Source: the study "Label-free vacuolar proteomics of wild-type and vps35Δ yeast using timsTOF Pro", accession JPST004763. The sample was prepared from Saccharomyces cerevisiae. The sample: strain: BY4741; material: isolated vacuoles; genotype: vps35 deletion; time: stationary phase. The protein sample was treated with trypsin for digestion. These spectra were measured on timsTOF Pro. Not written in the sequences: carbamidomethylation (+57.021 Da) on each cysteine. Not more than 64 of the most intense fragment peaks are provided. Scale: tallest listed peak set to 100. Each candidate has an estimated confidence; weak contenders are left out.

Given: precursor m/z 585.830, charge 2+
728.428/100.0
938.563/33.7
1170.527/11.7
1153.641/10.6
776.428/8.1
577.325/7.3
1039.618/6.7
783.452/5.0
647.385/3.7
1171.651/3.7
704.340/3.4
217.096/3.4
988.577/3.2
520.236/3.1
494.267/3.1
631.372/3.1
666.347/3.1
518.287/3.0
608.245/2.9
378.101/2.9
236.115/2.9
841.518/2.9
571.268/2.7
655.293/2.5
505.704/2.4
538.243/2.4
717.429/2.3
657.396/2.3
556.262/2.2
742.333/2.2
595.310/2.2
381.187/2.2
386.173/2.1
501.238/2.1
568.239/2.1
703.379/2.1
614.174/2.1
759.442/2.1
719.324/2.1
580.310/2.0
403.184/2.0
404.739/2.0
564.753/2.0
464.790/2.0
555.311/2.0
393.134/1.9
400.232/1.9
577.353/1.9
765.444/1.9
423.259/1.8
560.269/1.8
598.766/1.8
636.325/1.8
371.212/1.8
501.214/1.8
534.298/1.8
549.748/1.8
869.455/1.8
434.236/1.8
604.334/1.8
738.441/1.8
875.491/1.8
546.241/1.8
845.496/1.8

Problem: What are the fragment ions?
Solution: 518.29 = y4 | 631.37 = y5 +L | 728.43 = y6 +P | 841.52 = y7 +I | 938.56 = y8 +P | 1039.62 = y9 +T | 577.33 = precursor-NH3++

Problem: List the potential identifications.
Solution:
  MTPIPLETIR 99%

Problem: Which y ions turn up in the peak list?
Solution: y4, y5, y6, y7, y8 and y9.

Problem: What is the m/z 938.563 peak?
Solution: m/z 938.563 represents y8, namely the last 8 residues (PIPLETIR), charge 1+.

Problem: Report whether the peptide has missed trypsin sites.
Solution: None present.

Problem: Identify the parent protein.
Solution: Double-strand break repair protein MRE11 (MRE11, P32829), residues 293 to 302.